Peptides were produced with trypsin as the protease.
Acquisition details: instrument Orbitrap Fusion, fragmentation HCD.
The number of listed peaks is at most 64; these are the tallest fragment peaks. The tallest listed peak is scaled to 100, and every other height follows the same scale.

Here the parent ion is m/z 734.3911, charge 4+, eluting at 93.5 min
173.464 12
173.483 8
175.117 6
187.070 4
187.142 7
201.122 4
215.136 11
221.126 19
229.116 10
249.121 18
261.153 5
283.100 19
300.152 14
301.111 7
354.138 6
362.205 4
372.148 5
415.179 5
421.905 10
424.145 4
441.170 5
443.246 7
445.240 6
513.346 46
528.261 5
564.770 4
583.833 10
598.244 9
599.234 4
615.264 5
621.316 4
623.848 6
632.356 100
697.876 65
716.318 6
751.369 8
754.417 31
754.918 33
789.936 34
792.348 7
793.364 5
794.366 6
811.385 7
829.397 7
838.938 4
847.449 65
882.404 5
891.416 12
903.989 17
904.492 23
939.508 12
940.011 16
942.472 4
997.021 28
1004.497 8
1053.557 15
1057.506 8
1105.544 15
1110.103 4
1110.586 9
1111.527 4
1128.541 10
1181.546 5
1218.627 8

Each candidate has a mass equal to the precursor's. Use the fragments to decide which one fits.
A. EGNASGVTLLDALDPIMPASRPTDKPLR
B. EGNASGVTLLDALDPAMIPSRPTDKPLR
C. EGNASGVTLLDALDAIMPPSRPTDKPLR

The answer is C. Tally of matched b and y ions: 18 for A, 19 for B and 23 for C.

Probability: 99%
Identified fragments: {"y1": 175.117, "b2": 187.070, "TL-CO internal": 187.142, "VT internal": 201.122, "TL internal": 215.136, "LD internal": 229.116, "b3-H2O": 283.100, "LDA internal": 300.152, "b3": 301.111, "b4-H2O": 354.138, "b4": 372.148, "DALD internal": 415.179, "y11^3": 421.905, "b5-H2O": 441.170, "TLLD internal": 443.246, "y4": 513.346, "y10^2": 583.833, "b7-NH3": 598.244, "b7": 615.264, "y11-NH3^2": 623.848, "y11^2": 632.356, "y12^2": 697.876, "b8": 716.318, "y13^2": 754.417, "y13^2 M+1": 754.918, "y14^2": 789.936, "b9-H2O": 811.385, "b9": 829.397, "y15-NH3^2": 838.938, "y15^2": 847.449, "y16^2": 903.989, "y16^2 M+1": 904.492, "y17^2": 939.508, "y17^2 M+1": 940.011, "b10": 942.472, "y18^2": 997.021, "y19^2": 1053.557, "b11": 1057.506, "y20^2": 1110.103, "b12": 1128.541}